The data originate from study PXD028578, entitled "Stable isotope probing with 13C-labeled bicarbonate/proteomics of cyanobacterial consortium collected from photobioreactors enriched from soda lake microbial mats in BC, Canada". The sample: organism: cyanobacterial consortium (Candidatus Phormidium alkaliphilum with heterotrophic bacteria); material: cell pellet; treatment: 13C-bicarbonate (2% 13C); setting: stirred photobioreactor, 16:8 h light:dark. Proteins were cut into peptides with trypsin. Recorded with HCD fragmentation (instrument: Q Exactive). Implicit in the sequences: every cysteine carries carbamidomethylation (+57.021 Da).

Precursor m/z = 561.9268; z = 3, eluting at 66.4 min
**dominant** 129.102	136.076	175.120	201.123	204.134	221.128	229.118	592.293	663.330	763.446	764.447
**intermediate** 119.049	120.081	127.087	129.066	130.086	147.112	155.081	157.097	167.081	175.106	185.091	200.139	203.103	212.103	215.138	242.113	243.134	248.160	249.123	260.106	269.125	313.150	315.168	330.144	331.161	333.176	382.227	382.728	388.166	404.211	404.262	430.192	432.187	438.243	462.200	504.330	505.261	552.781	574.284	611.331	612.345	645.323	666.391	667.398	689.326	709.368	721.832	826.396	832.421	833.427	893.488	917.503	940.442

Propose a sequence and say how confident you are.
TTQMQGPNYASTAEGK (99%)

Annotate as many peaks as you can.
y1 147.112, y2 204.134, y3 333.176, y4 404.211, y5 505.261, y6 592.293, y7 663.330, y8 826.396, y9 940.442, b2 203.103, b3 331.161, b4 462.200, y1-18 129.102, y1-17 130.086, y3-18 315.168, y6-18 574.284, y7-18 645.323, b2-18 185.091, b3-18 313.150, a2 175.106, int GPN 269.125, int QMQ 388.166, int GPNY 432.187, immonium Y 136.076

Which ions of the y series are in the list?
y1, y2, y3, y4, y5, y6, y7, y8 and y9.

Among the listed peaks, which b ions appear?
b2, b3 and b4.

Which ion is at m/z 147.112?
The annotation at m/z 147.112 is y1, which stands for the last residue (K), charge 1+.

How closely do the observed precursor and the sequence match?
Error +0.9 ppm vs. calculated m/z 561.9263.